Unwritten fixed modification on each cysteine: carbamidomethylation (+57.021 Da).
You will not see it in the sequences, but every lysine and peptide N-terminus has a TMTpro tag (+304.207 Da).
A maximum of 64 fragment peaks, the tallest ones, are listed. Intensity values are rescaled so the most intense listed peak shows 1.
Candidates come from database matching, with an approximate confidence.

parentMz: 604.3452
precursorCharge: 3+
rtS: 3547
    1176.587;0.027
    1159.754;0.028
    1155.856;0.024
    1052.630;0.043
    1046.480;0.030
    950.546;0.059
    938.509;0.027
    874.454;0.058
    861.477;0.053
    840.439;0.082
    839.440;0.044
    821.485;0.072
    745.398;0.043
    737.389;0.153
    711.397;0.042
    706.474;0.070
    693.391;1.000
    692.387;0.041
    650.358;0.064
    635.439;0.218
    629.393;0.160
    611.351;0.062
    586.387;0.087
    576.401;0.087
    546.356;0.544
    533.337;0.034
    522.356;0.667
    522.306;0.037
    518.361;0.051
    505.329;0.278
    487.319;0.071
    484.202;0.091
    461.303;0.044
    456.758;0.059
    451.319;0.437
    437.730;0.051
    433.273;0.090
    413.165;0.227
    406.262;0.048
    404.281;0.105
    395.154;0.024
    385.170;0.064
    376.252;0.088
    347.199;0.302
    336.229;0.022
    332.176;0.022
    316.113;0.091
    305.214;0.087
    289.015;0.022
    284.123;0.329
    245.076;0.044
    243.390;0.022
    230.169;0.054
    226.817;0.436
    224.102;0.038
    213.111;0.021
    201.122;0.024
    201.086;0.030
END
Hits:
* AGLM[+15.9949]PADEAIAK	confident
Theoretical neutral mass: 1810.0156 Da | Error: -1.0 ppm | Share of listed intensity explained: 65% | Bonds covered: 9 of 11 | Neutral mass: 1810.014 Da
Explained peaks: 451.319 (y1), 522.356 (y2), 635.439 (y3), 706.474 (y4), 950.546 (y6), 376.252 (b1), 433.273 (b2), 546.356 (b3), 693.391 (b4), 861.477 (b6), 1176.587 (b9), 505.329 (y2-NH3), 629.393 (b4-CH4SO), 518.361 (a3), 201.086 (int(EA)), 245.076 (int(DE)), 284.123 (int(PAD)), 316.113 (int(ADE)), 413.165 (int(PADE)), 484.202 (int(PADEA)), 305.214 (intact tag)
Another precursor seems to contribute: TYAAEVHSGFASLR, 3+, precursor 604.99. Ions: 650.358 (y6), 711.397 (b4), 737.389 (y7), 840.439 (b5), 874.454 (y8)

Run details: Proteins were cut into peptides with trypsin. Which instrument? Orbitrap Fusion Lumos.